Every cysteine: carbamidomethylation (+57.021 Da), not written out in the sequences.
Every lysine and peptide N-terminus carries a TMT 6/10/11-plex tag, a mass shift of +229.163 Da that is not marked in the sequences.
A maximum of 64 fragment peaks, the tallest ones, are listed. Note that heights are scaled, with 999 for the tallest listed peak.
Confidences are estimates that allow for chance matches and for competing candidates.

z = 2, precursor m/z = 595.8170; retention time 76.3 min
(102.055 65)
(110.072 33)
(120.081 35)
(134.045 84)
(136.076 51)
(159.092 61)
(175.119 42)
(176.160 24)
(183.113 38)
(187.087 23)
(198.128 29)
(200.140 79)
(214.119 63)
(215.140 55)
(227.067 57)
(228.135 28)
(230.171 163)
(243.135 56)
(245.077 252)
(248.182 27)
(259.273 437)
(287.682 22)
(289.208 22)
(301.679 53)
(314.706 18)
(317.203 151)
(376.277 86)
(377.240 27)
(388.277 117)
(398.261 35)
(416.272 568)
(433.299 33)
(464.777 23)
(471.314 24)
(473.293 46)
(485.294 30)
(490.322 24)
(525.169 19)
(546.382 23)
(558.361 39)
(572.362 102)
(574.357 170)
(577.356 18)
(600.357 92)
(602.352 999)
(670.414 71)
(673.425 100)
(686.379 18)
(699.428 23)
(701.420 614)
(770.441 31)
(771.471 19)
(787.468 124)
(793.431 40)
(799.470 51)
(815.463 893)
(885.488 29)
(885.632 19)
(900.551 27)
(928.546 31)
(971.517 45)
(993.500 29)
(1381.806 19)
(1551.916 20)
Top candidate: SVWVNLED
How sure: secure
Bond coverage: 7 of 7
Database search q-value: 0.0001
Protein: Putative aldehyde dehydrogenase DhaS (dhaS, O34660)
Position in protein: 488-495
Species: Bacillus subtilis
Fragment annotation: 102.06 is E immonium, 134.05 is y(1), 159.09 is W immonium, 200.14 is int. NL-28, 214.12 is int. VN, 215.14 is int. LE-28, 228.14 is int. NL, 230.17 is intact tag, 243.14 is int. LE, 245.08 is y(2)-18, 289.21 is a(1), 317.20 is b(1), 388.28 is a(2), 398.26 is b(2)-18, 416.27 is b(2), 574.36 is a(3), 602.35 is b(3), 673.43 is a(4), 701.42 is b(4), 787.47 is a(5), 815.46 is b(5), 900.55 is a(6), 928.55 is b(6)

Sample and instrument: The sample analysed here came from Bacillus subtilis PY79. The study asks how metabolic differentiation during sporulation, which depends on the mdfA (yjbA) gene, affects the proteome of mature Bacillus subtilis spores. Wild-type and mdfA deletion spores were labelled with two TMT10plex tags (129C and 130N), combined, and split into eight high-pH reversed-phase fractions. Experimental condition: strain: PY79; material: mature spores; extract: high pH reversed-phase peptide fraction; fraction: 3. Protease: trypsin. MS instrument: Orbitrap Fusion.